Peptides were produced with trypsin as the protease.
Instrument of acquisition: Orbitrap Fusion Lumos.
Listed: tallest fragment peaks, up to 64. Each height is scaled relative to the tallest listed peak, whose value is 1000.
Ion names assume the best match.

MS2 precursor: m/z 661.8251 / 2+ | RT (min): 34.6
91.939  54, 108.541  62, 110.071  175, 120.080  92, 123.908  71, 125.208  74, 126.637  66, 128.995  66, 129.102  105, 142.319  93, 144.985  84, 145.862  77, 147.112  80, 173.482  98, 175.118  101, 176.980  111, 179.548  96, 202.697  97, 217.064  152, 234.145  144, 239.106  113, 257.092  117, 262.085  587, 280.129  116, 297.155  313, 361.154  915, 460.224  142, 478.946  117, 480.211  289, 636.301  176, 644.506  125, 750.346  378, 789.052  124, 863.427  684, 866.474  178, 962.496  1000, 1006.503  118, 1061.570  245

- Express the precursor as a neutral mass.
  1321.636 Da, calculated as (m/z − 1.00728) × 2.

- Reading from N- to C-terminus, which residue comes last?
  Residue: lysine (K).

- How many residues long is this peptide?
  The peptide has 12 residues.

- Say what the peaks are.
  129.10 [y1-18] | 147.11 [y1] | 234.15 [y2] | 262.09 [b2] | 297.16 [b3-64] | 361.15 [b3] | 460.22 [b4] | 480.21 [y4] | 636.30 [y6] | 750.35 [y7] | 863.43 [y8] | 962.50 [y9] | 1061.57 [y10]

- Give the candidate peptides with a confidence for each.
  1. M[+15.9949]NVVLNGVDMSK [very high, 99%]